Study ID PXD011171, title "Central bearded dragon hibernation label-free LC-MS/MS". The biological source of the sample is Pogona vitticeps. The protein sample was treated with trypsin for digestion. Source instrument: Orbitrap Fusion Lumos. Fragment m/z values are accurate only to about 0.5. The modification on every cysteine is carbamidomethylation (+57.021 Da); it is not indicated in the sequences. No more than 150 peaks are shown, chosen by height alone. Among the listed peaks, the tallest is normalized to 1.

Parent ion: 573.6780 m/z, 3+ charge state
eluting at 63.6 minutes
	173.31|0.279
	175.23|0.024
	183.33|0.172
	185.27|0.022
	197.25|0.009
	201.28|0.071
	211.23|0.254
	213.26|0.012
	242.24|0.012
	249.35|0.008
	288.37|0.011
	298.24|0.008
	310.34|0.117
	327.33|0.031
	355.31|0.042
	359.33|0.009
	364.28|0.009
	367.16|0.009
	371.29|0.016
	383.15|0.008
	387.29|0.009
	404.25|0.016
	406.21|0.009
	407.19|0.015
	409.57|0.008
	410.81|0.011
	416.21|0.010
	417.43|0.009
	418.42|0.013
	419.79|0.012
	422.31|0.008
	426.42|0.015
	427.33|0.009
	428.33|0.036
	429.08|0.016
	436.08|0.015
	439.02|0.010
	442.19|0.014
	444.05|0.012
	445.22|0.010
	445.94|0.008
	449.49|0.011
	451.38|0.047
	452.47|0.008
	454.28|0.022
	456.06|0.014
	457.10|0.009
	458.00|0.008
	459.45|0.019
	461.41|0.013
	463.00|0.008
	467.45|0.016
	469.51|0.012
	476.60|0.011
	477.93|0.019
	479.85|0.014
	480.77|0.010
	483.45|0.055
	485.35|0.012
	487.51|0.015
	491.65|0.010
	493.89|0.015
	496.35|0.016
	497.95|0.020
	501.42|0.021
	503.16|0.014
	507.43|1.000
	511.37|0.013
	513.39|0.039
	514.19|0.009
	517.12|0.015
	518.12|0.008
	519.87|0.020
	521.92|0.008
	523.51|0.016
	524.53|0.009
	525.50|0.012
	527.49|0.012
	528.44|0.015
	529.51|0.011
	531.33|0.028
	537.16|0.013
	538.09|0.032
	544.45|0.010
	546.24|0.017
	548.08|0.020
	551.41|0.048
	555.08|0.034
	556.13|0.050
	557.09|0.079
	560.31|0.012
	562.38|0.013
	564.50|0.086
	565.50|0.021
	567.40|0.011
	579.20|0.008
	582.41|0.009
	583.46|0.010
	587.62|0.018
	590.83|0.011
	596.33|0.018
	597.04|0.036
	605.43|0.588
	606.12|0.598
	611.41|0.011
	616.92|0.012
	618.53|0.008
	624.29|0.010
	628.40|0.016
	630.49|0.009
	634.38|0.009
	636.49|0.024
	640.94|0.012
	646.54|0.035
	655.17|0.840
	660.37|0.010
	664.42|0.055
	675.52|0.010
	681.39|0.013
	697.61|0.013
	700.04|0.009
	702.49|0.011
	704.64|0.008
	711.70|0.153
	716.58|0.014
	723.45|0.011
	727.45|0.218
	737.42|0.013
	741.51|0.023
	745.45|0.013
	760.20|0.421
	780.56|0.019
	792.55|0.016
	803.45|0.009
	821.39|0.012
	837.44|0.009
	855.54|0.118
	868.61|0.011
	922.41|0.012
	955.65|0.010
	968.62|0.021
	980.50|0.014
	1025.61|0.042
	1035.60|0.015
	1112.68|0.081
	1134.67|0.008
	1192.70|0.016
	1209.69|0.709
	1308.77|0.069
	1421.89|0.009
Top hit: SLPIVPSGIKYLYLR
Assignment confidence: 0.99
Alternative assignments: none in contention
Modified residues: none
Molecular formula: C83H135N19O20
Precursor mass error: -0.5 ppm
Share of listed intensity explained: 62%
Bonds covered: 12 of 14
Protein match: Lumican (LUM, A0A6J0SDF2)
Protein positions: 69-83
Observed mass: 1718.012 Da
Annotated peaks: y1 at 175.23 | y3 at 451.38 | y4 at 564.50 | y5 at 727.45 | y6 at 855.54 | y6²⁺ at 428.33 | y7 at 968.62 | y8 at 1025.61 | y8²⁺ at 513.39 | y9 at 1112.68 | y9²⁺ at 557.09 | y10 at 1209.69 | y10²⁺ at 605.43 | y11 at 1308.77 | y11²⁺ at 655.17 | y12²⁺ at 711.70 | y13²⁺ at 760.20 | y13³⁺ at 507.43 | b2 at 201.28 | a2 at 173.31 | y3 13C at 452.47 | y4 13C at 565.50